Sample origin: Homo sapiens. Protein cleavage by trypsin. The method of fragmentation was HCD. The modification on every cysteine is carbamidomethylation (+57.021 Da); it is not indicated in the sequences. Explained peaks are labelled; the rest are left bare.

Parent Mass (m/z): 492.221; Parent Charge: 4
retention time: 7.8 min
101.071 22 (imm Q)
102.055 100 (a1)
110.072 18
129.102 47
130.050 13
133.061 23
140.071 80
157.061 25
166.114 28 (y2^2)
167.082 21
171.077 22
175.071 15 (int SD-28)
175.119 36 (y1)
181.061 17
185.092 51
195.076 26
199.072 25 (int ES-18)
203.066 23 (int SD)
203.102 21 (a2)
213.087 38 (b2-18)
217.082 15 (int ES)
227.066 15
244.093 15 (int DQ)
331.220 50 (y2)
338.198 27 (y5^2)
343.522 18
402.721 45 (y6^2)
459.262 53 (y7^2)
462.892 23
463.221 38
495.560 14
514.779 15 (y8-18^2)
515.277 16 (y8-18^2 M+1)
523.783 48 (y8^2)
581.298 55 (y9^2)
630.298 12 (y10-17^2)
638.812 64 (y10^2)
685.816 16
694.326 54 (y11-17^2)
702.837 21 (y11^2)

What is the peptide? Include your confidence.
1) ETESDQDDEIEKTDRR (confident, 99%)

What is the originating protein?
Ankyrin-3 (ANK3, Q12955), residues 1442 to 1457.

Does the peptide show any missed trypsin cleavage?
2 in total, after K12 and R15.